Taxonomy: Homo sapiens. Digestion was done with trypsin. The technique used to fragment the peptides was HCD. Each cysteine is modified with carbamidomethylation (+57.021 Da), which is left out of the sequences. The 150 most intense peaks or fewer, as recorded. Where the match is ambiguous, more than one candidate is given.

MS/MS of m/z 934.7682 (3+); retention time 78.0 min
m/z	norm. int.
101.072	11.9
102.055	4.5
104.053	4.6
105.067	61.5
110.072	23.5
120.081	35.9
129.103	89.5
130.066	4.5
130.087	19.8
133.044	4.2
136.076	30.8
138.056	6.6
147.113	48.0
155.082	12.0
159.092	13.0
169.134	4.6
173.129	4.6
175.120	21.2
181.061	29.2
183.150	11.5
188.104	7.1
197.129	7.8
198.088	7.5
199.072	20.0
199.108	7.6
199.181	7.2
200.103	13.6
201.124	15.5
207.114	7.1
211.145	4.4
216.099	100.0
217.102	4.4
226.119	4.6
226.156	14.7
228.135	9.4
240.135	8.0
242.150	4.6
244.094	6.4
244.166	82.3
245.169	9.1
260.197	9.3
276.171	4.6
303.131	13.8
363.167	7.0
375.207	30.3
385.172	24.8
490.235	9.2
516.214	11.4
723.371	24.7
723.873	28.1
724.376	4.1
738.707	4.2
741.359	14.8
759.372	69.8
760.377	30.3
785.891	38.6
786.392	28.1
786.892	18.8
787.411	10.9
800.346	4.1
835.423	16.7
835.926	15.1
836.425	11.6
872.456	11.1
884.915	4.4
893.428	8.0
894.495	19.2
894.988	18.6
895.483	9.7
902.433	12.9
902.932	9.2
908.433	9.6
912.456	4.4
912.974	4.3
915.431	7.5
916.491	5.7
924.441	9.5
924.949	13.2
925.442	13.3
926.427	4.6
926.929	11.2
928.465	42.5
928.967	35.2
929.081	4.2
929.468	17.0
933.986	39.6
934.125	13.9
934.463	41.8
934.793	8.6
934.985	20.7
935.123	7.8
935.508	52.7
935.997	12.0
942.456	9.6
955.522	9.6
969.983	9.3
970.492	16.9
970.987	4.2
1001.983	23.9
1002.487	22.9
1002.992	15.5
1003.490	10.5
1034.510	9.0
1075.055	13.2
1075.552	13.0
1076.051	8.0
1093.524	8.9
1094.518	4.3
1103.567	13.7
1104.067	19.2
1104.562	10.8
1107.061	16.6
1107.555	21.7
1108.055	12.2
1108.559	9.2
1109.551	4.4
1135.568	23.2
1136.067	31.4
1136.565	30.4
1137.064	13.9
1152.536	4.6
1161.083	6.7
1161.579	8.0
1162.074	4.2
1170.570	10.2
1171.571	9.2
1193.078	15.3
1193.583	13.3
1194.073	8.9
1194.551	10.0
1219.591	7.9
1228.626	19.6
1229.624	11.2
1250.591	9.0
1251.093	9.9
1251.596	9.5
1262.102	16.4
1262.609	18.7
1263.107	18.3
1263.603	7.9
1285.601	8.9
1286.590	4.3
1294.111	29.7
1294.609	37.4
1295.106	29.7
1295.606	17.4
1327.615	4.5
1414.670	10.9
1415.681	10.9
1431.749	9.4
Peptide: SQSDDGPIM[Oxidation]WVRPGEQMIPTADMPK - very high
PTMs: oxidation on M9
Calculated monoisotopic mass: 2801.2823 Da
Error: +0.2 ppm
Share of listed intensity explained: 62%
Protein match: Lysine-specific demethylase 9 (RSBN1, Q5VWQ0)
Location: 522-546
Taxon: Homo sapiens
Observed mass: 2801.283 Da
Residues whose order the peaks leave open: S1-Q2, P7-I8, P13-M17, P19-A21
Fragment matches:
immonium Q	101.072
immonium E	102.055
immonium M	104.053
y1-H2O	129.103
y1-NH3	130.087
y1	147.113
int(GP)	155.082
immonium W	159.092
int(PI-CO)	183.150
b2-H2O	198.088
b2-NH3	199.072
int(PT)	199.108
int(PI)	211.145
b2	216.099
b2+i	217.102
y2-H2O	226.156
y2	244.166
y2+i	245.169
b3	303.131
y3	375.207
int(PTAD)	385.172
y4	490.235
int(PTADM)	516.214
y7-H2O	741.359
y7	759.372
y7+i	760.377
y14²⁺	785.891
y14²⁺+i	786.392
y14²⁺+2i	786.892
b8	800.346
y15²⁺	835.423
y15²⁺+i	835.926
y15²⁺+2i	836.425
y8	872.456
y16²⁺	928.465
y16²⁺+i	928.967
y16²⁺+2i	929.468
y17-CH4SO²⁺	969.983
y17-CH4SO²⁺+i	970.492
y17-CH4SO²⁺+2i	970.987
y17²⁺	1001.983
y17²⁺+i	1002.487
y17²⁺+2i	1002.992
y17²⁺+3i	1003.490
y19-CH4SO²⁺	1075.055
y19-CH4SO²⁺+i	1075.552
y19-CH4SO²⁺+2i	1076.051
y20-CH4SO²⁺	1103.567
y20-CH4SO²⁺+i	1104.067
y20-CH4SO²⁺+2i	1104.562
y19²⁺	1107.061
y19²⁺+i	1107.555
y19²⁺+2i	1108.055
y19²⁺+3i	1108.559
y20²⁺	1135.568
y20²⁺+i	1136.067
y20²⁺+2i	1136.565
y20²⁺+3i	1137.064
y21-CH4SO²⁺	1161.083
y21-CH4SO²⁺+i	1161.579
y21-CH4SO²⁺+2i	1162.074
y21²⁺	1193.078
y21²⁺+i	1193.583
y22²⁺	1250.591
y22²⁺+i	1251.093
y22²⁺+2i	1251.596
y23-CH4SO²⁺	1262.102
y23-CH4SO²⁺+i	1262.609
y23-CH4SO²⁺+2i	1263.107
y23-CH4SO²⁺+3i	1263.603
y23-NH3²⁺	1285.601
y23²⁺	1294.111
y23²⁺+i	1294.609
y23²⁺+2i	1295.106
y23²⁺+3i	1295.606
y13	1414.670
y13+i	1415.681